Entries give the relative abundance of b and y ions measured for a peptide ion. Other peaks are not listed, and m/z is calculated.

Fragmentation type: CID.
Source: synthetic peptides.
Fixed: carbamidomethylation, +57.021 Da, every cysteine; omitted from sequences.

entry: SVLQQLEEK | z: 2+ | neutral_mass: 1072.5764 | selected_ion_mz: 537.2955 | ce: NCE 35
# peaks
'187.108','146' [b2]; '276.155','92' [y2]
'300.192','104' [b3]; '323.674','1' [y5^2]
'405.198','166' [y3]; '428.250','59' [b4]
'444.245','1000' [y7^2]; '493.779','24' [y8^2]
'518.282','125' [y4]; '556.309','45' [b5]
'646.341','270' [y5]; '669.393','119' [b6]
'774.399','400' [y6]; '798.436','84' [b7]
'887.483','716' [y7]; '927.478','67' [b8]
'986.552','1' [y8]

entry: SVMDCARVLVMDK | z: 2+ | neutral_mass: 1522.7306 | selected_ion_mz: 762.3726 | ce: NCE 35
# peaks
'262.140','260' [y2]; '318.148','31' [b3]
'393.180','464' [y3]; '410.676','53' [b7^2]
'433.175','23' [b4]; '460.210','100' [b8^2]
'466.273','22' [y8^2]; '492.249','348' [y4]
'516.752','127' [b9^2]; '546.289','658' [y9^2]
'566.286','147' [b10^2]; '593.206','43' [b5]
'603.802','148' [y10^2]; '605.333','208' [y5]
'664.243','54' [b6]; '669.322','715' [y11^2]
'689.320','131' [b12^2]; '704.401','372' [y6]
'820.344','226' [b7]; '860.502','95' [y7]
'919.412','273' [b8]; '931.539','219' [y8]
'1032.496','581' [b9]; '1091.570','193' [y9]
'1131.565','1000' [b10]; '1206.597','163' [y10]
'1262.605','630' [b11]; '1337.637','133' [y11]
'1377.632','658' [b12]

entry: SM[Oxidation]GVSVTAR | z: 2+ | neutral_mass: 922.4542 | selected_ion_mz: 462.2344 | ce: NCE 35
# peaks
'175.119','12' [y1]; '235.075','202' [b2]
'246.156','41' [y2]; '292.096','74' [b3]
'345.201','6' [y7^2]; '347.204','154' [y3]
'391.165','343' [b4]; '418.718','63' [y8^2]
'446.272','97' [y4]; '478.197','27' [b5]
'533.304','728' [y5]; '577.265','34' [b6]
'632.373','78' [y6]; '678.313','12' [b7]
'689.394','1000' [y7]; '749.350','9' [b8]
'836.429','1' [y8]

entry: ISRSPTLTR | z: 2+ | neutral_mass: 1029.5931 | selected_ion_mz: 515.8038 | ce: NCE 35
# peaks
'175.119','475' [y1]; '201.123','71' [b2]
'222.632','4' [b4^2]; '271.158','18' [b5^2]
'276.167','83' [y2]; '294.179','58' [y5^2]
'321.682','28' [b6^2]; '337.695','2' [y6^2]
'357.224','357' [b3]; '378.224','98' [b7^2]
'389.251','68' [y3]; '415.746','234' [y7^2]
'428.748','65' [b8^2]; '444.257','183' [b4]
'459.262','222' [y8^2]; '490.298','69' [y4]
'541.309','11' [b5]; '587.351','629' [y5]
'642.357','126' [b6]; '674.383','1000' [y6]
'755.441','364' [b7]; '830.484','23' [y7]
'856.489','599' [b8]

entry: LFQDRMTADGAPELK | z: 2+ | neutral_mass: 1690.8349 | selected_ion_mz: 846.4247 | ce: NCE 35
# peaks
'260.197','69' [y2]; '261.160','9' [b2]
'365.193','1' [y7^2]; '389.218','12' [b3]
'389.239','12' [y3]; '446.721','3' [b7^2]
'451.235','8' [y9^2]; '482.239','5' [b8^2]
'486.292','316' [y4]; '504.245','18' [b4]
'539.753','11' [b9^2]; '557.329','22' [y5]
'568.264','14' [b10^2]; '594.806','173' [y11^2]
'603.782','21' [b11^2]; '614.351','567' [y6]
'652.309','27' [b12^2]; '652.319','27' [y12^2]
'660.346','36' [b5]; '716.348','68' [y13^2]
'716.830','68' [b13^2]; '729.378','75' [y7]
'773.372','34' [b14^2]; '789.883','24' [y14^2]
'791.387','23' [b6]; '800.415','59' [y8]
'892.435','47' [b7]; '901.463','27' [y9]
'963.472','90' [b8]; '1032.503','39' [y10]
'1078.499','1000' [b9]; '1135.520','62' [b10]
'1188.604','90' [y11]; '1206.557','803' [b11]
'1303.610','24' [b12]; '1303.631','24' [y12]
'1431.690','14' [y13]; '1432.653','278' [b13]
'1545.737','123' [b14]

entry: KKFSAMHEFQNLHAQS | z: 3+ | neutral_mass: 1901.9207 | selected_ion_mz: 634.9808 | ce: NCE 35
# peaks
'234.108','49' [y2]; '246.152','3' [b4^2]
'257.197','44' [b2]; '278.148','2' [y5^2]
'305.146','40' [y3]; '335.169','4' [y6^2]
'347.191','15' [b6^2]; '399.199','17' [y7^2]
'404.266','24' [b3]; '415.721','95' [b7^2]
'442.204','134' [y4]; '472.733','75' [y8^2]
'480.242','377' [b8^2]; '491.298','23' [b4]
'537.254','37' [y9^2]; '553.776','146' [b9^2]
'555.289','61' [y5]; '562.335','28' [b5]
'605.784','188' [y10^2]; '617.805','325' [b10^2]
'669.331','97' [y6]; '671.304','76' [y11^2]
'674.827','55' [b11^2]; '693.375','78' [b6]
'706.822','36' [y12^2]; '731.369','322' [b12^2]
'750.338','165' [y13^2]; '797.390','109' [y7]
'799.898','606' [b13^2]; '823.873','1000' [y14^2]
'830.434','95' [b7]; '835.417','864' [b14^2]
'899.446','99' [b15^2]; '944.458','214' [y8]
'959.477','21' [b8]; '1073.501','83' [y9]
'1106.545','12' [b9]; '1210.560','17' [y10]
'1234.604','1' [b10]; '1341.600','2' [y11]
'1348.647','1' [b11]; '1412.638','1' [y12]
'1461.731','4' [b12]

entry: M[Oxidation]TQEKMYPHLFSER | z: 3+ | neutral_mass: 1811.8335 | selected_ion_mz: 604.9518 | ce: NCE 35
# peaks
'175.119','55' [y1]; '196.100','3' [y3^2]
'249.090','76' [b2]; '304.162','51' [y2]
'326.177','14' [y5^2]; '377.149','50' [b3]
'383.167','13' [b6^2]; '391.194','161' [y3]
'394.706','303' [y6^2]; '443.233','639' [y7^2]
'506.192','121' [b4]; '513.225','44' [b8^2]
'524.764','111' [y8^2]; '538.262','962' [y4]
'581.755','559' [b9^2]; '590.284','165' [y9^2]
'634.286','62' [b5]; '638.297','230' [b10^2]
'651.346','1000' [y5]; '654.332','367' [y10^2]
'711.831','82' [b11^2]; '718.853','267' [y11^2]
'755.347','28' [b12^2]; '765.327','156' [b6]
'782.882','218' [y12^2]; '788.405','327' [y6]
'819.868','89' [b13^2]; '833.406','165' [y13^2]
'885.458','370' [y7]; '928.390','290' [b7]
'1025.443','43' [b8]; '1048.521','66' [y8]
'1162.502','15' [b9]; '1179.562','21' [y9]
'1275.586','3' [b10]; '1307.656','5' [y10]
'1422.654','1' [b11]